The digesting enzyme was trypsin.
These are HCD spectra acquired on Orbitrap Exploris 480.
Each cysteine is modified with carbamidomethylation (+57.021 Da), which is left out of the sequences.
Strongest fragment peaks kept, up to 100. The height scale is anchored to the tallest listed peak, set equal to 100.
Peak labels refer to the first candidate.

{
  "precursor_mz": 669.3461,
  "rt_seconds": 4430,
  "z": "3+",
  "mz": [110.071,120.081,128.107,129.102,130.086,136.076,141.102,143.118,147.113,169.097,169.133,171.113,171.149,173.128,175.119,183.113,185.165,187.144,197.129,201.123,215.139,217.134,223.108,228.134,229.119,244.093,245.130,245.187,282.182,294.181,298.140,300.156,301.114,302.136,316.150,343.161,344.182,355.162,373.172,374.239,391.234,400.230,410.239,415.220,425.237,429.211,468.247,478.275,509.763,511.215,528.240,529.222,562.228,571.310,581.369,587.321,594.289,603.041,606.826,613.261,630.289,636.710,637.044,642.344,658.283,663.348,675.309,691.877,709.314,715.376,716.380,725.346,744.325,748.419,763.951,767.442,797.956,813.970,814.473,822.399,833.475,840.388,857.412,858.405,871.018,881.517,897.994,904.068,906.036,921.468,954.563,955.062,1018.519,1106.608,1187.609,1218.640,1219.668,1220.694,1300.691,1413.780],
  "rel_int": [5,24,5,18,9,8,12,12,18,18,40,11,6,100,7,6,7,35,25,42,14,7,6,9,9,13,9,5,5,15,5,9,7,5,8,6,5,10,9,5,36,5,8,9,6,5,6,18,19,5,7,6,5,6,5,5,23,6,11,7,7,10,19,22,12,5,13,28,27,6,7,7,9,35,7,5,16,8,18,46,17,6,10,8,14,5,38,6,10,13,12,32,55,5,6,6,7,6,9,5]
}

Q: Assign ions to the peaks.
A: 120.081: immonium F, 129.102: y1-H2O, 130.086: y1-NH3, 147.113: y1, 228.134: b2, 294.181: y2, 301.114: int(NEG), 355.162: y6(2+), 425.237: int(PVLD), 509.763: y9(2+), 511.215: b5-NH3, 528.240: b5, 594.289: y5, 658.283: b6-NH3, 663.348: prec-H2O(3+), 675.309: b6, 709.314: y6, 822.399: y7, 857.412: b8-H2O, 858.405: b8-NH3, 921.468: y8, 1018.519: y9, 1218.640: y11

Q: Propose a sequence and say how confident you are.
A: {"INEGNFLSLPVLDGNEFK": "99%"}

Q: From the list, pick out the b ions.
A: b2, b5 and b6.

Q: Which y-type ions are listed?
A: y1, y2, y5, y6, y7, y8, y9 and y11.